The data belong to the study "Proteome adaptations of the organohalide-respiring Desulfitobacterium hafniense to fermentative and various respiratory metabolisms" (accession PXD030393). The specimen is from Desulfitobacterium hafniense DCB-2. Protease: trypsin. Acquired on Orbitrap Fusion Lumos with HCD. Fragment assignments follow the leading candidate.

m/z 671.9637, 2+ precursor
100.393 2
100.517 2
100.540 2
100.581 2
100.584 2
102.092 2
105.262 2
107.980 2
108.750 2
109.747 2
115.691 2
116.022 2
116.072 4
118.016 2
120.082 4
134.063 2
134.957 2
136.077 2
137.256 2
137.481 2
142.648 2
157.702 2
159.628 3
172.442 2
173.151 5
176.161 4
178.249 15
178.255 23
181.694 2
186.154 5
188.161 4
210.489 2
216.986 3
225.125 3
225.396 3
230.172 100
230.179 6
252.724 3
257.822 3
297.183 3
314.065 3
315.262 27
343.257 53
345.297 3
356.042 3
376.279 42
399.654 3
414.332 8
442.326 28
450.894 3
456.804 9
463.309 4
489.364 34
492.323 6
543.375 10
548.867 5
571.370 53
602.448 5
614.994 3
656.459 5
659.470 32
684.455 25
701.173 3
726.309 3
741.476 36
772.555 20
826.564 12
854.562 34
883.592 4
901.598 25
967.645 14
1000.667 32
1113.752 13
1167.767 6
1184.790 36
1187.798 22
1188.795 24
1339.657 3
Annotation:
376.279 y1 +K[+229.1629]
489.364 y2 +L
602.448 y3 +I
659.470 y4 +G
772.555 y5 +L
901.598 y6 +E
1000.667 y7 +V
343.257 b1 +[+229.1629]-L
442.326 b2 +V
571.370 b3 +E
684.455 b4 +L
741.476 b5 +G
854.562 b6 +I
967.645 b7 +L
883.592 y6-H2O
492.323 y7-NH3²⁺
315.262 a1
414.332 a2
543.375 a3
656.459 a4
826.564 a6
230.172 whole tag
Suggested sequence: [+229.1629]-LVELGILK[+229.1629]
Probability: 0.99
Modified residues: a TMT 6/10/11-plex tag on the N-terminus and a TMT 6/10/11-plex tag on K8
Molecular formula: C58[13C]8H117N11[15N]2O15
Error: +9.5 ppm
Explained intensity: 68%
Species: Desulfitobacterium hafniense
Precursor neutral mass: 1341.913 Da
Residues whose order the peaks leave open: none